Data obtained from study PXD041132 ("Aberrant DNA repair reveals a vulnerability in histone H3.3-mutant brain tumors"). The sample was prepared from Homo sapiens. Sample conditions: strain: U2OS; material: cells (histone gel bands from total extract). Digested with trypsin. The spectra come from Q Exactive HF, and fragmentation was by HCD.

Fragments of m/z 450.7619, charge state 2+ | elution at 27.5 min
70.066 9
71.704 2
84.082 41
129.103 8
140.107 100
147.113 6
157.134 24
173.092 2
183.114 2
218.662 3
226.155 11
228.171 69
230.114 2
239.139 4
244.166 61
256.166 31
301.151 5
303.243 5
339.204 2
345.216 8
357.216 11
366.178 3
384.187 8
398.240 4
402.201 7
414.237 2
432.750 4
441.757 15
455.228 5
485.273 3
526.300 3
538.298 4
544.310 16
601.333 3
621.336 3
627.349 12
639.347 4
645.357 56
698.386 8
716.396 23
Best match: K(prop)ATGAATPK (80%); else (prop)-KATGAATPK (10%)
From protein: Histone H1.4 (H1-4, P10412)
Neutral mass: 899.509 Da
Peak identities for the first candidate: 70.07 is Imm-P; 84.08 is Imm-K-NH3; 129.10 is y1-H2O; 147.11 is y1; 157.13 is a1; 173.09 is int. AT; 226.16 is y2-H2O; 228.17 is a2; 230.11 is int. ATG; 239.14 is b2-NH3; 244.17 is y2; 256.17 is b2; 301.15 is int. ATGA; 339.20 is b3-H2O; 345.22 is y3; 357.22 is b3; 398.24 is y4-H2O; 414.24 is b4; 441.76 is p-H2O²⁺; 485.27 is b5; 526.30 is y6-H2O; 538.30 is b6-H2O; 544.31 is y6; 627.35 is y7-H2O; 639.35 is b7-H2O; 645.36 is y7; 698.39 is y8-H2O; 716.40 is y8